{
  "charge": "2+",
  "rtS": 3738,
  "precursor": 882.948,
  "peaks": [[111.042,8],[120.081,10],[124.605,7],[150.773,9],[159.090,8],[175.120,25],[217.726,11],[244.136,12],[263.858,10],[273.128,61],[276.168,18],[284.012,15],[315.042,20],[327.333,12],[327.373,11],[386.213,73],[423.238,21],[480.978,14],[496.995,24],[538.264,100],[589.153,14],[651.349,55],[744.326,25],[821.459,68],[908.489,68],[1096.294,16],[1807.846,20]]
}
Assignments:
y4	538.26
b3	386.21
y8	908.49
y7	821.46
b2	273.13
y5	651.35
b6	744.33
y1	175.12
y3	423.24
y2	276.17
imm. F	120.08
Candidate peptides:
- [Acetyl]-MVIENDLSGLIDFTR [firm, 99%]
PTMs: acetylation on the N-terminus | Monoisotopic mass: 1763.8764 Da | Bond coverage: 10 of 14 | From protein: Disabled homolog 2-interacting protein (DAB2IP, Q5VWQ8) | Residues: 685-699 | Taxon: Homo sapiens

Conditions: Derived from Homo sapiens. Digestion of the proteins employed trypsin. Acquired with HCD fragmentation.